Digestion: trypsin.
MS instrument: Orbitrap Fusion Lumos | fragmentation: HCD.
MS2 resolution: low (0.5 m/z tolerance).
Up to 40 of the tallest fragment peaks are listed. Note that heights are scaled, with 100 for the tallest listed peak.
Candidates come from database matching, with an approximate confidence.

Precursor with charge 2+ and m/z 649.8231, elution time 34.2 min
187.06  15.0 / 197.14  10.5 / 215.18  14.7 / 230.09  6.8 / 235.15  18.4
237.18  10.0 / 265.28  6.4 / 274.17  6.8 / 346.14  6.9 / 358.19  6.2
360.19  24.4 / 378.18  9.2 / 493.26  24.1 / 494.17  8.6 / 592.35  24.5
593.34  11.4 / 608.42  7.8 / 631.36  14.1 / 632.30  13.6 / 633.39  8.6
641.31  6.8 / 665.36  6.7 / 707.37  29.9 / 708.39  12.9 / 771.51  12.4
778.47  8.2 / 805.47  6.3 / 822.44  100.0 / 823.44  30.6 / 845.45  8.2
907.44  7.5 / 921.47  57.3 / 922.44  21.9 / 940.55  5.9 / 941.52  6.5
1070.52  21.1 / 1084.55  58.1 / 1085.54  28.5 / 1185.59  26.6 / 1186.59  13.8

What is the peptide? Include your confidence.
LTYVDDVFNGR, very high, 99%

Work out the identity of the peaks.
187.06 is a2, 197.14 is b2-H2O, 215.18 is b2, 346.14 is y3, 360.19 is b3-H2O, 378.18 is b3, 493.26 is y4, 494.17 is y4 isotope, 592.35 is y5 or b5, 707.37 is y6 or b6, 778.47 is a7, 805.47 is y7-NH3, 822.44 is y7, 823.44 is y7 isotope, 921.47 is y8, 922.44 is y8 isotope, 1084.55 is y9, 1085.54 is y9 isotope, 1185.59 is y10, 1186.59 is y10 isotope

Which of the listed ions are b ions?
b2 and b3.

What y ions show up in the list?
y3, y4, y7, y8, y9 and y10.

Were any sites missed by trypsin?
It has none.